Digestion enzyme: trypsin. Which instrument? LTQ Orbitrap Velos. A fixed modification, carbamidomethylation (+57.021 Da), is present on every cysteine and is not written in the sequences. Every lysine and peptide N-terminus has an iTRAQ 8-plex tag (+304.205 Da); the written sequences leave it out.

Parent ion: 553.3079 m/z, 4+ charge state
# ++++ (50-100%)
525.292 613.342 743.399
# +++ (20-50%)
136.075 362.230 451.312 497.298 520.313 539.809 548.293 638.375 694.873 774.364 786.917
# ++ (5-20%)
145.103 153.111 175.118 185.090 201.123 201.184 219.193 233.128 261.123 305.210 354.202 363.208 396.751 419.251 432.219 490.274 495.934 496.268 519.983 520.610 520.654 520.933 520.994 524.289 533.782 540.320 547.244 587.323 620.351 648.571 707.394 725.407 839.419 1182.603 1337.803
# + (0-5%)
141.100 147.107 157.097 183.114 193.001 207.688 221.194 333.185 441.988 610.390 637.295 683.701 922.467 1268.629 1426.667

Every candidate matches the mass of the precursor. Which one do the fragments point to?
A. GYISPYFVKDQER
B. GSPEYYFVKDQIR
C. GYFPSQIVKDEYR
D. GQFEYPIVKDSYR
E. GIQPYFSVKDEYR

Candidate A: GYISPYFVKDQER. Matched fragment ions of the b and y series: 14 for A, 2 for B, 3 for C, 3 for D and 2 for E.

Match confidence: 99%
Ion assignments: immonium Y at 136.075 | internal SP-CO at 157.097 | y1 at 175.118 | internal SP at 185.090 | internal IS at 201.123 | internal PY-CO at 233.128 | internal PY at 261.123 | cleaved tag at 305.210 | b1 at 362.230 | y3 at 432.219 | y5²⁺ at 490.274 | y9³⁺ at 495.934 | y9³⁺ iso1 at 496.268 | a2 at 497.298 | b2 at 525.292 | y6²⁺ at 539.809 | y4 at 547.244 | a3 at 610.390 | y7²⁺ at 613.342 | b3 at 638.375 | y8²⁺ at 694.873 | b4-H2O at 707.394 | b4 at 725.407 | y9²⁺ at 743.399 | y10²⁺ at 786.917